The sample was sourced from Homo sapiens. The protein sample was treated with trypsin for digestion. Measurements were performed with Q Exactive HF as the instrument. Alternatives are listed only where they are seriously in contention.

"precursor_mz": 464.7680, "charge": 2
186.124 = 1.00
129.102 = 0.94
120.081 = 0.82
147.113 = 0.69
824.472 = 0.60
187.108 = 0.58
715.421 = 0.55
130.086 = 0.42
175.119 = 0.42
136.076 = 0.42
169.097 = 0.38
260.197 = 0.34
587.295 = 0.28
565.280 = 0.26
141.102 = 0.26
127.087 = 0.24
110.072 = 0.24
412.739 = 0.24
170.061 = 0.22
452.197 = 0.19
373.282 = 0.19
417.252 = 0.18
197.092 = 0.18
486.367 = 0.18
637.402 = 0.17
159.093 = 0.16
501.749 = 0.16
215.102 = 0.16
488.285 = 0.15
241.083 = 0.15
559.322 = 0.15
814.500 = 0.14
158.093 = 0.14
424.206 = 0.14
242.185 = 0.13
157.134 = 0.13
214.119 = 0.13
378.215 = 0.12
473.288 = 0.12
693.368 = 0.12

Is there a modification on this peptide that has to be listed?
Yes, the peptide bears carbamidomethylation on C4.

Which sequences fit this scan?
  ANPC(cam)IILK - high

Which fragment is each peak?
y1-H2O	129.102
y1-NH3	130.086
y1	147.113
a2	158.093
y2-H2O	242.185
y2	260.197
y3	373.282
y4	486.367

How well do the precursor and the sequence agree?
Theoretical m/z = 464.7679, thus error = +0.3 ppm.

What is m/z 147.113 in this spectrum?
m/z 147.113 is y1: the last residue (K), charge 1+.